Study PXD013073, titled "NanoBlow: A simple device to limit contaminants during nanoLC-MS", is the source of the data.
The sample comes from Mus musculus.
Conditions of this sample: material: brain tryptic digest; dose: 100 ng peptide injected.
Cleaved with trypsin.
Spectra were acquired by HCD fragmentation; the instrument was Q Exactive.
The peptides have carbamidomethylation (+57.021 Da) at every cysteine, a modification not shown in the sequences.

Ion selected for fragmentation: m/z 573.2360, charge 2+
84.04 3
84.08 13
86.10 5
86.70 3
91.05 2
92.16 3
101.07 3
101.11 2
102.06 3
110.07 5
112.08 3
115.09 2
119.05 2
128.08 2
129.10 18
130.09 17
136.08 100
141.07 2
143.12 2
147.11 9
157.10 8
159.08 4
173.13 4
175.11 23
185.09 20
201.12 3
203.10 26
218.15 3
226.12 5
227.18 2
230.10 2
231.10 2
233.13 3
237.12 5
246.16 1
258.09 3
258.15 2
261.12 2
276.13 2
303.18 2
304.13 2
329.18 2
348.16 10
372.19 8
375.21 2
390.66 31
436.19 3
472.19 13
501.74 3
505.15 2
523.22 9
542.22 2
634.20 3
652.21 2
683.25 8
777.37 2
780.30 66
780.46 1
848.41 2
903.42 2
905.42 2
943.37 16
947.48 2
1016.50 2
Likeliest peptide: TTYPCSCEK (confident)
PTMs: only the fixed ones
Elemental formula: C46H72N12O18S2
Calculated monoisotopic mass: 1144.4529 Da
Intensity explained: 79%
Bonds covered: 6 of 8
Protein: CD82 antigen (Cd82, P40237)
Location: 170-178
Species: Mus musculus
Matched peaks: 84.04 immonium E-H2O, 84.08 immonium K-NH3, 101.11 immonium K, 102.06 immonium E, 129.10 y1-H2O, 130.09 y1-NH3, 136.08 immonium Y, 147.11 y1, 175.11 a2, 185.09 b2-H2O, 203.10 b2, 230.10 PC-CO internal, 233.13 YP-CO internal, 258.09 PC internal, 258.15 y2-H2O, 261.12 YP internal, 348.16 b3-H2O, 390.66 y6(2+), 436.19 y3, 472.19 y7(2+), 505.15 PCSC internal, 523.22 y4, 634.20 PCSCE internal, 683.25 y5, 780.30 y6, 943.37 y7